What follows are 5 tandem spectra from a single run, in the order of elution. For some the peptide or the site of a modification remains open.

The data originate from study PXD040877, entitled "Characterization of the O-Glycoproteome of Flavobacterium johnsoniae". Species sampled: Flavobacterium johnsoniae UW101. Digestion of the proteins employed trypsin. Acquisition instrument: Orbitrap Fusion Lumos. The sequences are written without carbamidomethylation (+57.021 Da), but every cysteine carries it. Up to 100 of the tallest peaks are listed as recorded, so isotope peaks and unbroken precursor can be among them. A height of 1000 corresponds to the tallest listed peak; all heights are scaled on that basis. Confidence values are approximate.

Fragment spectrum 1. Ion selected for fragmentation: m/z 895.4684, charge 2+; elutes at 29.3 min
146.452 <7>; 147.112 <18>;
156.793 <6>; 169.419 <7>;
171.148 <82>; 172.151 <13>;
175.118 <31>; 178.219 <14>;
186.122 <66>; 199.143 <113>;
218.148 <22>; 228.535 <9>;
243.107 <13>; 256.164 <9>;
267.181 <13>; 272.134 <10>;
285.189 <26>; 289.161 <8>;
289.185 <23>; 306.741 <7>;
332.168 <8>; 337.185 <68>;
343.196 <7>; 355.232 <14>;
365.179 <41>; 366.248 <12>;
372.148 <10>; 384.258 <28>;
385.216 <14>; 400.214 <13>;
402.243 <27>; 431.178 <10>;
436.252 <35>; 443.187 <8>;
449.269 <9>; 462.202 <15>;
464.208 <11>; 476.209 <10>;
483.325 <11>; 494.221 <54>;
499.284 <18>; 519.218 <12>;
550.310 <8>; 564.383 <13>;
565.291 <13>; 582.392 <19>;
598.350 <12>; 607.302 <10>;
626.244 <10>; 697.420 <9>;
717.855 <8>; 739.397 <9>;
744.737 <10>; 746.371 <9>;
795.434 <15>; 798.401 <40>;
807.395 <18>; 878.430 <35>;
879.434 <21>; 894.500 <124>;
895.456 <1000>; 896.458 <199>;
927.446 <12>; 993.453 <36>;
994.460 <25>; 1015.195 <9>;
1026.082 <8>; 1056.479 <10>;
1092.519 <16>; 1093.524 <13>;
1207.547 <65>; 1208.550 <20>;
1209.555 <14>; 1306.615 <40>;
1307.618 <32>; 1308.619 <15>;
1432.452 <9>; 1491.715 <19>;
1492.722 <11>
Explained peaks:
147.112,y1
171.148,a2
172.151,a2 isotope
186.122,int. GK
199.143,b2
218.148,y2
243.107,int. NQ
256.164,int. VVG
285.189,int. VGK
289.185,y3
343.196,int. KVD
355.232,b4
372.148,int. NQE
384.258,int. VVGK
400.214,int. GKVD
436.252,y4
443.187,int. ANQE
476.209,int. QEFA
483.325,b5
519.218,int. NQEF
564.383,b6-H2O
565.291,y5
582.392,b6
697.420,b7
717.855,y13^2+
746.371,y14^2+
807.395,y7
878.430,y8
879.434,y8 isotope
993.453,y9
994.460,y9 isotope
1092.519,y10
1093.524,y10 isotope
1207.547,y11
1208.550,y11 isotope
1209.555,y11 2nd isotope
1306.615,y12
1307.618,y12 isotope
1308.619,y12 2nd isotope
Sequence: VVVGKVDVDANQEFAAK selected as M+1
Est. probability: 0.90
Could also be: nothing close
Backbone bonds with an ion: 14 of 16 | Taxon: Flavobacterium johnsoniae | Neutral mass: 1788.922 Da (M+1 peak)

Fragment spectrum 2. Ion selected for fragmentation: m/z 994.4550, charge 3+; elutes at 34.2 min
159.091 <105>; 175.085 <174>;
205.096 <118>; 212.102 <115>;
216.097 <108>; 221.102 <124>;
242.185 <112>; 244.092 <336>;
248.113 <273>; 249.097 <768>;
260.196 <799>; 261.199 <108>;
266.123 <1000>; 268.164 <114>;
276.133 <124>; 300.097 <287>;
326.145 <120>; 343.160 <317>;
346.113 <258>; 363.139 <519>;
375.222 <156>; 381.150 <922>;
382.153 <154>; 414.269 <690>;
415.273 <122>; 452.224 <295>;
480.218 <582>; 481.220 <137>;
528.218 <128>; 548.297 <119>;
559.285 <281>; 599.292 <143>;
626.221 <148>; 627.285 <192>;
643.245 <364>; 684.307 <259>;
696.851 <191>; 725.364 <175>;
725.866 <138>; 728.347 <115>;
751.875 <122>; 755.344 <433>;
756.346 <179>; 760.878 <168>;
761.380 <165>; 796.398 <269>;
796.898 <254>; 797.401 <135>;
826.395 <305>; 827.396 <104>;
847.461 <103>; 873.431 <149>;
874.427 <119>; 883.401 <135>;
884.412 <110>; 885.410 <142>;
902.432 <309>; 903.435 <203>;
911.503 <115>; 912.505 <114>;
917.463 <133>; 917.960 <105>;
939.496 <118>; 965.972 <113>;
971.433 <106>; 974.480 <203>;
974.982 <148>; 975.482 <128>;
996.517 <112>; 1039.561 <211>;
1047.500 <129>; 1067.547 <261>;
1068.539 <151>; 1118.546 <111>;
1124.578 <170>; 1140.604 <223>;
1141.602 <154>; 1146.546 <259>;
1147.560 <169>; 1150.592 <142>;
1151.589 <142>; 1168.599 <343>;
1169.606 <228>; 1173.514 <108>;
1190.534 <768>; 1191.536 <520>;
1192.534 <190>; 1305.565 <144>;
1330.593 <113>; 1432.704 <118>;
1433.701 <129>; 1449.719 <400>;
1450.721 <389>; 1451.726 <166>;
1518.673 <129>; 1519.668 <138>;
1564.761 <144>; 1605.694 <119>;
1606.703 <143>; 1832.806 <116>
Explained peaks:
159.091,imm(W)
205.096,int. FG
212.102,int. PN
216.097,int. AGS
242.185,y2-H2O
244.092,int. QD
248.113,b2-H2O
249.097,b2-NH3
260.196,y2
261.199,y2 isotope
266.123,b2
276.133,int. FGA
326.145,int. PNN
343.160,int. QDV
363.139,b3-H2O
375.222,y3
381.150,b3
382.153,b3 isotope
452.224,a4
480.218,b4
481.220,b4 isotope
528.218,int. PNNW(ox)
548.297,int. FRPF
559.285,y4-H2O
599.292,a5
627.285,b5
643.245,int. PNNW(ox)D
684.307,b6
725.364,y11^2+
725.866,y11^2+ isotope
755.344,b7
756.346,b7 isotope
883.401,b9
884.412,b9 isotope
885.410,y7-NH3
902.432,y7
903.435,y7 isotope
1146.546,y9
1432.704,y11-NH3
1433.701,y11-NH3 isotope
1449.719,y11
1450.721,y11 isotope
1451.726,y11 2nd isotope
Sequence: HQDVFGAAGSM(ox)SGGVDFRPFPNNW(ox)DIK
Est. probability: 0.90
Could also be: nothing close
Backbone bonds with an ion: 12 of 26 | Taxon: Flavobacterium johnsoniae | Neutral mass: 2980.343 Da

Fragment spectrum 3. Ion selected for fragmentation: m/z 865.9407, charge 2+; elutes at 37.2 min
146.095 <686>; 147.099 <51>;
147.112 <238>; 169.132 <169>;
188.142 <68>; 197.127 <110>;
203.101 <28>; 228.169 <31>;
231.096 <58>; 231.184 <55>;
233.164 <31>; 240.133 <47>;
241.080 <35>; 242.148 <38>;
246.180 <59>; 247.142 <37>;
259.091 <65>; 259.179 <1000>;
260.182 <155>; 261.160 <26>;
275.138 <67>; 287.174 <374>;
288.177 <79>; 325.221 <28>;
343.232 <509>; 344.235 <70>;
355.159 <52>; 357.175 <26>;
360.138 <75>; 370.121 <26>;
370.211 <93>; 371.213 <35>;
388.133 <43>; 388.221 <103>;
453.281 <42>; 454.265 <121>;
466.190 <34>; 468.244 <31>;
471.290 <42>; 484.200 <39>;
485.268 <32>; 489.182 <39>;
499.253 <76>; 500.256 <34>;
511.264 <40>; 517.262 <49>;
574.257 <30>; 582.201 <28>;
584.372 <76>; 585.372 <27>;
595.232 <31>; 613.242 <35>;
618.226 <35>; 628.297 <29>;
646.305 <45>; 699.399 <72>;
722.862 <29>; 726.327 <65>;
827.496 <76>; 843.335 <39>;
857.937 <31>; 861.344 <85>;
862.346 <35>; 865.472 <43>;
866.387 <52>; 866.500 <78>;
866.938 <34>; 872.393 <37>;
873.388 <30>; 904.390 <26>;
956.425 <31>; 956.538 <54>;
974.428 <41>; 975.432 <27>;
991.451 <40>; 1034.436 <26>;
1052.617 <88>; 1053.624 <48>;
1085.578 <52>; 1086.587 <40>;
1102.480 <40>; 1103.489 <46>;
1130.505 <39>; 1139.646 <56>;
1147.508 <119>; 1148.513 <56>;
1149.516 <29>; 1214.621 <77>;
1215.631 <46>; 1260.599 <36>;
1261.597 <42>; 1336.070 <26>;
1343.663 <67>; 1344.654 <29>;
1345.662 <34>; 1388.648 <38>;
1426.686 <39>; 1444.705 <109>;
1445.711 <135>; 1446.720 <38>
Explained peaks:
147.112,y1
169.132,int. PV-CO
197.127,int. PV
203.101,int. TE-CO
228.169,y2-H2O
231.096,int. TE
241.080,int. EE-H2O
242.148,int. LQ
246.180,y2
259.091,int. EE
259.179,a2
260.182,a2 isotope
287.174,b2
288.177,b2 isotope
325.221,y3-H2O
343.232,y3
344.235,y3 isotope
357.175,int. DLQ
360.138,int. TEE
370.121,int. EEE-H2O
370.211,b3-H2O
371.213,b3-H2O isotope
388.133,int. EEE
388.221,b3
453.281,y4-H2O
454.265,y4-NH3
471.290,y4
485.268,int. KDLQ
489.182,int. TEEE
499.253,b4-H2O
500.256,b4-H2O isotope
517.262,b4
574.257,b9^2+
584.372,y5
585.372,y5 isotope
628.297,b5-H2O
646.305,b5
699.399,y6
722.862,y12^2+
827.496,y7
904.390,b7
956.538,y8
1085.578,y9
1086.587,y9 isotope
1147.508,b9
1148.513,b9 isotope
1149.516,b9 2nd isotope
1214.621,y10
1215.631,y10 isotope
1260.599,b10
1261.597,b10 isotope
1343.663,y11
1388.648,b11
1426.686,y12-H2O
1444.705,y12
1445.711,y12 isotope
1446.720,y12 2nd isotope
Sequence: (+26)-IFTEEEEKDLQPVK
Est. probability: 0.80
Could also be: anything else 0.20
Neutral mass: 1729.867 Da

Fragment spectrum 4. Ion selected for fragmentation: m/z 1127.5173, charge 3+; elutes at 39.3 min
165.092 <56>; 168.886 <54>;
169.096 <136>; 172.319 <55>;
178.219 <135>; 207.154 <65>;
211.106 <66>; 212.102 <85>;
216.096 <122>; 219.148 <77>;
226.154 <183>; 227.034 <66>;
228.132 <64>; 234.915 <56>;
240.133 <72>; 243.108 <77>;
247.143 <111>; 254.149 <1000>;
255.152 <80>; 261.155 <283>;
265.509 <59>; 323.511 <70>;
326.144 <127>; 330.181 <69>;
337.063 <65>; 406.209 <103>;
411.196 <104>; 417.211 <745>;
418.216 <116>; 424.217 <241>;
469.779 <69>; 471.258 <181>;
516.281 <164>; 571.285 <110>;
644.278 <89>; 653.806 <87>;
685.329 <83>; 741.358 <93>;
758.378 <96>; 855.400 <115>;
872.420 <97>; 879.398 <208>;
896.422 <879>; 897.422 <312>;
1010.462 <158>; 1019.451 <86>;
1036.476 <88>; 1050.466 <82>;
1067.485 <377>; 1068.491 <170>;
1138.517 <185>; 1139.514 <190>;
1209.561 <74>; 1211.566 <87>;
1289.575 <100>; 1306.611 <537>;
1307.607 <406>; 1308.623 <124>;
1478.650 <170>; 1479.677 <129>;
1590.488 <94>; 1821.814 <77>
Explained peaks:
169.096,int. PA
212.102,int. NP
216.096,int. SQ
219.148,int. FV-CO
226.154,a2
240.133,int. PAA
243.108,int. NQ
247.143,int. FV
254.149,b2
255.152,b2 isotope
261.155,y3
326.144,int. NPN
406.209,y4-H2O
411.196,int. PAAGN
417.211,b3
418.216,b3 isotope
424.217,y4
516.281,b4
571.285,y5
653.806,y13^2+
685.329,y6
741.358,b6-NH3
758.378,b6
855.400,b7-NH3
872.420,b7
879.398,y8-NH3
896.422,y8
897.422,y8 isotope
1010.462,y9
1050.466,y10-NH3
1067.485,y10
1068.491,y10 isotope
1138.517,y11
1139.514,y11 isotope
1209.561,y12
1289.575,y13-NH3
1306.611,y13
1307.607,y13 isotope
1478.650,y15
Sequence: (+26)-LNYVNQNYKDYSQFVGDPAAGNPNNFYGGK
Est. probability: 0.85
Could also be: anything else 0.15
Backbone bonds with an ion: 16 of 29 | Taxon: Flavobacterium johnsoniae | Neutral mass: 3379.530 Da

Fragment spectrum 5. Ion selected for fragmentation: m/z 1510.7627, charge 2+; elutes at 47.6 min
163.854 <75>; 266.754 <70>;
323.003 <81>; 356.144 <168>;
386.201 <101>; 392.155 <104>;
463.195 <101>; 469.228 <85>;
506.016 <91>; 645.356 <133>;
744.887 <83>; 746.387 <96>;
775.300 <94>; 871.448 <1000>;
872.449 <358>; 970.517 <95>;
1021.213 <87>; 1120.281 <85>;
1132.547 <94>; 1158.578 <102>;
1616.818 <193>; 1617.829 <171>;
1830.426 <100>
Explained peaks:
356.144,int. PEE
386.201,y3-NH3
392.155,b3
463.195,b4
469.228,int. PEEL
645.356,y5
775.300,b7-NH3
871.448,y7
872.449,y7 isotope
970.517,y8
1158.578,y10
1616.818,y14
1617.829,y14 isotope
Sequence: NNYANNTVTANLLPLTFGMVPEELQQK selected as M+1
Est. probability: 0.85
Could also be: anything else 0.15
Backbone bonds with an ion: 7 of 26 | Taxon: Flavobacterium johnsoniae | Neutral mass: 3019.511 Da (M+1 peak)